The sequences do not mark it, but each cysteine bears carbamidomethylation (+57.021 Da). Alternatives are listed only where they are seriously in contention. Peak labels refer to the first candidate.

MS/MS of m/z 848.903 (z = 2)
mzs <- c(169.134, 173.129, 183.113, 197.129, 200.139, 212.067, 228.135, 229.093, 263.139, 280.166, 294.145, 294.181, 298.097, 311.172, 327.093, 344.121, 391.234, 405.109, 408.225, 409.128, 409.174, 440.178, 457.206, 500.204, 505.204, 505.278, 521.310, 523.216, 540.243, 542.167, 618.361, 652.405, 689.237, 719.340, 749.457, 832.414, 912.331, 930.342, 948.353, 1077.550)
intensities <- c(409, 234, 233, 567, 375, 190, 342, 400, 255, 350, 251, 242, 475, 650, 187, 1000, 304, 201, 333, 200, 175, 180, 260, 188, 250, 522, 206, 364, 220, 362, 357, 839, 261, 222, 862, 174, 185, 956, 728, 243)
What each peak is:
y6: 652.405
y7: 749.457
b2: 298.097
b4: 542.167
b5: 689.237
b8: 948.353
b3-18: 409.128
b8-18: 930.342
internal-PPV: 294.181
internal-PVN: 311.172
internal-PPPV: 391.234
internal-CED: 405.109
internal-PPVN: 408.225
internal-PPPVN: 505.278
internal-PPVNL: 521.310
internal-PPPVNL: 618.361
Interpretation: HCEDFTGTPPPVNLL (confidence 90%)
Mods: only the fixed ones
Molecular formula: C75H113N19O24S
Theoretical neutral mass: 1695.7927 Da
Matched intensity: 51%
Bonds covered: 5 of 14
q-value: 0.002
From protein: Short/branched chain specific acyl-CoA dehydrogenase, mitochondrial (acdh-1, H2KZG6)
Position in protein: 34-48
Organism: Caenorhabditis elegans
Neutral mass: 1695.791 Da
Order taken from the database: H1-C2, E3-D4, T6-T8, P10-L15

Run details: The sample originates from Caenorhabditis elegans. Recorded for this sample: strain: syp-4::ha(ie29); gfp::cosa-1(meIs8); genotype: HA-tagged SYP-4, GFP-tagged COSA-1; material: meiotic nuclei from germline; time: young adult (48 hours after L1); medium: peptone-enriched nematode growth medium with E. coli OP50; treatment: bait: anti-HA antibody (SYP-4::HA); extract: anti-HA immunoprecipitation, in-gel digestion. Protease: chymotrypsin.